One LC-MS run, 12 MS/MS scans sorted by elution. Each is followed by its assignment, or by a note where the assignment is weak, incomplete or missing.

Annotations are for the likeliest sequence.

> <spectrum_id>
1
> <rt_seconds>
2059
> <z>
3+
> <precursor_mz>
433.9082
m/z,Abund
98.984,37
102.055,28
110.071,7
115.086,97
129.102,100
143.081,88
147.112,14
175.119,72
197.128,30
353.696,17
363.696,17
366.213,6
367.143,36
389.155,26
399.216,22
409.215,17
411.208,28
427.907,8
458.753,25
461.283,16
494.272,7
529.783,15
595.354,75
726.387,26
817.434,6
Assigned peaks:
- y1, 175.119
- b4-H2O, 366.213
- y7++, 409.215
- parent-H2O+++, 427.907
- y8++, 458.753
- y4, 461.283
- y9++, 494.272
- y10++, 529.783
- y7, 817.434
Peptide matches: {"QLAAVNNQASKR": "99%"}
Modifications: none; Matched intensity: 21%; Bonds covered: 6 of 11; Stretches of unproven order: Q1-L2, N6-Q8, A9-K11

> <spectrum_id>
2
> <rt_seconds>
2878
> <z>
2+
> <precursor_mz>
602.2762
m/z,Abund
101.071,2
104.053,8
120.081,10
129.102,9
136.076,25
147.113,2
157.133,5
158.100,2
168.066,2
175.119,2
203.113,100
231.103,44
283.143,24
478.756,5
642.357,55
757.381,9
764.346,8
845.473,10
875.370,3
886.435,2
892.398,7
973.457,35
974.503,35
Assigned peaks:
- imm. Q, 101.071
- y1, 175.119
- y5, 642.357
- y6, 757.381
- y8, 973.457
Peptide matches: {"TESEDPELQR": "99%"}
Modifications: none; Matched intensity: 25%; Bonds covered: 4 of 9; Stretches of unproven order: T1-E2, S3-E4, P6-Q9

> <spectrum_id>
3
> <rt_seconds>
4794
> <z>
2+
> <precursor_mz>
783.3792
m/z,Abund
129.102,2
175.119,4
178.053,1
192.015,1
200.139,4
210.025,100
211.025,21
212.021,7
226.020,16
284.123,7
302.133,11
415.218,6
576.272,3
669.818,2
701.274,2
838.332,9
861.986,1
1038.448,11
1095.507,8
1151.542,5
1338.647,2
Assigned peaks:
- y1, 175.119
- b3-H2O, 284.123
- b3, 302.133
- b4, 415.218
- y9++, 576.272
- y5, 701.274
- y6, 838.332
- y8, 1038.448
- y9, 1151.542
Peptide matches: {"DSVIISLHC[+57.0215]HNDR": "50%", "DSVLISLHC[+57.0215]HNDR": "50%"}

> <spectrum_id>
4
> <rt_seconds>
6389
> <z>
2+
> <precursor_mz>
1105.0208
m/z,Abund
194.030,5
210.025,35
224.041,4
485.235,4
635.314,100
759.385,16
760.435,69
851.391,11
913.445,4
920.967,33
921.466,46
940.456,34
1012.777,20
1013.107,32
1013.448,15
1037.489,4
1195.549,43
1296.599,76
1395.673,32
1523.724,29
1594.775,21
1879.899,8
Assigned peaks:
- internal PSTAQ, 485.235
- y5, 635.314
- y7, 851.391
- b10, 913.445
- y18++, 940.456
- y9, 1037.489
- y11, 1195.549
- y12, 1296.599
- y13, 1395.673
- y14, 1523.724
- y15, 1594.775
- y18, 1879.899
Peptide matches: {"SAGNPSTAQVTGTSVTDPEAYR": "90%"}
Modifications: none; Matched intensity: 57%; Bonds covered: 9 of 21; Stretches of unproven order: S1-N4, P5-T7, G12-T13, S14-V15, T16-D17, P18-R22

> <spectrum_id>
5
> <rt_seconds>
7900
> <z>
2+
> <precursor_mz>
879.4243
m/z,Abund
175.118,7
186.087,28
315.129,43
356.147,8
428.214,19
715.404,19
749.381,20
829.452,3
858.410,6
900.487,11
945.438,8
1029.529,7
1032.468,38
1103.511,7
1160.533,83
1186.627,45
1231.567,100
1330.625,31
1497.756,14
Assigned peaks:
- y1, 175.118
- b2, 186.087
- b3, 315.129
- b4, 428.214
- y7, 858.410
- y8, 945.438
- y9, 1032.468
- y10, 1103.511
- y11, 1160.533
- y12, 1231.567
- y13, 1330.625
Peptide matches: {"GQELVAGASSSYNAFTR": "99%"}
Modifications: none; Matched intensity: 74%; Bonds covered: 10 of 16; Stretches of unproven order: G1-Q2, S11-T16
Further peaks fit a co-eluting peptide: C[+57.0215]TPEELEANPATALSR/2 at m/z 879.92, with y7 715.404, y8 829.452, y9 900.487, y10 1029.529, y14 1497.756

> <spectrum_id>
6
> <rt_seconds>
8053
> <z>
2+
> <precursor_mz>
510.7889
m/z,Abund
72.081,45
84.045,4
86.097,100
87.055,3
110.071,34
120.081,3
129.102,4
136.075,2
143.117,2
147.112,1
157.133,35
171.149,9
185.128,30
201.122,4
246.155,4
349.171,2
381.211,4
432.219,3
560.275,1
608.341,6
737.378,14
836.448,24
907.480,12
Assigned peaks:
- imm. V, 72.081
- imm. E-H2O, 84.045
- imm. L/I, 86.097
- imm. N, 87.055
- imm. F, 120.081
- y1-H2O, 129.102
- y1, 147.112
- a2, 157.133
- b2, 185.128
- internal LS, 201.122
- y3, 381.211
- y5, 608.341
- y6, 737.378
- y7, 836.448
- y8, 907.480
Peptide matches: {"LAVENLSFK": "99%"}
Modifications: none; Matched intensity: 83%; Bonds covered: 6 of 8; Stretches of unproven order: N5-L6, S7-F8

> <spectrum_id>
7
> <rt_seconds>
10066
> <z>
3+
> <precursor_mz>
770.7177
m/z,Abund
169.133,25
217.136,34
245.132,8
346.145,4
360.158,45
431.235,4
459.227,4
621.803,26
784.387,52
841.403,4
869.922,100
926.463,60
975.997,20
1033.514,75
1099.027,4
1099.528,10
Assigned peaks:
- a2, 217.136
- b2, 245.132
- internal MDV, 346.145
- b3, 360.158
- a4, 431.235
- b4, 459.227
- y11++, 621.803
- y14++, 784.387
- y15++, 841.403
- y16++, 869.922
- y17++, 926.463
- y18++, 975.997
- y19++, 1033.514
- y20++, 1099.027
Peptide matches: {"IMDVLGNPIDEAGPIGEEERR": "90%"}
Modifications: none; Matched intensity: 93%; Bonds covered: 8 of 20; Stretches of unproven order: P8-D10, E11-R21

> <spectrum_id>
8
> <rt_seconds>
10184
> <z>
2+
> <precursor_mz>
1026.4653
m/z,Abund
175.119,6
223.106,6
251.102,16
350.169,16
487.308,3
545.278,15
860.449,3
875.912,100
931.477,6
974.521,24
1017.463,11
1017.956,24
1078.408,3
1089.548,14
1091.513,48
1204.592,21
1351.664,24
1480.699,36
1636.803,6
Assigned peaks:
- y1, 175.119
- y4, 487.308
- y9++, 545.278
- y16++, 875.912
- y8, 974.521
- parent-H2O++, 1017.463
- parent-NH3++, 1017.956
- b10, 1078.408
- y9, 1089.548
Peptide matches: {"WDGATMSVDDMINEGVRR": "90%"}
Modifications: none; Matched intensity: 52%; Bonds covered: 5 of 17; Stretches of unproven order: W1-D2, G3-D9, M11-E14, G15-R17
Further peaks fit a co-eluting peptide: SSIEGVEFIC[+57.0215]ANTDAQALK/2 at m/z 1027.00, with y8 860.449, y10 1091.513, y11 1204.592, y12 1351.664, y15 1636.803

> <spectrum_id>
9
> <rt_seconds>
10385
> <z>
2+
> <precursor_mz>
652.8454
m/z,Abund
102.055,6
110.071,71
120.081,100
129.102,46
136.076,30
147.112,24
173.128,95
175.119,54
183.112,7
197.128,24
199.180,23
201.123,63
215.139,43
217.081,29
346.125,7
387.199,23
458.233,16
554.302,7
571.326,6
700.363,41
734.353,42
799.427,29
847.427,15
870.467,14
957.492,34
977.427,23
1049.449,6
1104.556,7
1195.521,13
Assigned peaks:
- imm. H, 110.071
- imm. F, 120.081
- y1-H2O, 129.102
- y1, 147.112
- b2, 217.081
- y4, 458.233
- y5-NH3, 554.302
- y5, 571.326
Peptide matches: {"TDGISIFLSHSK": "90%"}
Modifications: none; Matched intensity: 33%; Bonds covered: 4 of 11; Stretches of unproven order: T1-D2, G3-F7, S9-S11

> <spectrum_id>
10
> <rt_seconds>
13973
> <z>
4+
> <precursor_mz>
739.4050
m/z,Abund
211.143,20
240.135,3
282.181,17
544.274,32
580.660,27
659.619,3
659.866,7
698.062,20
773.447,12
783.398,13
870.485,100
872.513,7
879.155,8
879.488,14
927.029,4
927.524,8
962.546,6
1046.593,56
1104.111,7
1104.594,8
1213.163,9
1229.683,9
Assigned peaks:
- internal PI, 211.143
- internal PAA, 240.135
- internal PIA, 282.181
- internal PIAFD, 544.274
- y16+++, 580.660
- y25++++, 659.619
- y25++++ 13C, 659.866
- y20+++, 698.062
- y6, 773.447
- y16++, 870.485
- y7, 872.513
- y25+++, 879.155
- y25+++ 13C, 879.488
- y17++, 927.029
- y17++ 13C, 927.524
- y18++, 962.546
- y20++, 1046.593
- y21++, 1104.111
- y23++, 1213.163
- y11, 1229.683
Peptide matches: {"GVYPIAFDPAALPADKVSQAAVDELLKR": "45%", "GVYPIAFDPAALPADKVSQAAVDELIKR": "45%"}

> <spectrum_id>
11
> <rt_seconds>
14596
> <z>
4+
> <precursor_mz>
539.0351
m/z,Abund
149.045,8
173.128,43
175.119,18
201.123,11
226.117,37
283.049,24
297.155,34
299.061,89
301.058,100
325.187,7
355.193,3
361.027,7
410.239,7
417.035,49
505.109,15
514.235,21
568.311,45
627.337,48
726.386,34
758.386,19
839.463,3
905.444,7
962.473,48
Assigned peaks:
- a2, 173.128
- y1, 175.119
- b2, 201.123
- internal PGA, 226.117
- internal PGAA, 297.155
- internal PGAAI, 410.239
- y4, 514.235
- y11++, 568.311
- y6, 726.386
- y7, 839.463
Peptide matches: {"SLEEALLDFPGAAIVISHDR": "90%"}
Modifications: none; Matched intensity: 38%; Bonds covered: 6 of 19; Stretches of unproven order: S1-L2, E3-F9, P10-A13, V15-I16, S17-D19

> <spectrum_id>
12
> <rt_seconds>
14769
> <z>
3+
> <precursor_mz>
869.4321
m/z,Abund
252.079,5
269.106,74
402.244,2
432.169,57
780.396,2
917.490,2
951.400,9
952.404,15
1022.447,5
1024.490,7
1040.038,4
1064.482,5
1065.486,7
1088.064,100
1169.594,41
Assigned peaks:
- b2, 269.106
- y3, 402.244
- b3, 432.169
- y7, 917.490
- y19++, 1088.064
- y20++, 1169.594
Peptide matches: {"MHYPSLNFALGETIDMLRDQVR": "60%"}

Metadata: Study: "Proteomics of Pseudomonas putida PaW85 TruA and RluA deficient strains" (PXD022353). The biological source of the sample is Pseudomonas putida KT2440. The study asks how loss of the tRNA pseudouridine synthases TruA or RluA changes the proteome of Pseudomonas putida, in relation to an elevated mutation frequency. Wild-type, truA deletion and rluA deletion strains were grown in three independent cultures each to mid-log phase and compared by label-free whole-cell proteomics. Recorded for this sample: strain: PaW85 (KT2440 isogenic); material: whole cells; genotype: truA deletion; medium: M9 glucose + casamino acids; time: mid-log phase. Cleaved with trypsin. Run on LTQ Orbitrap XL.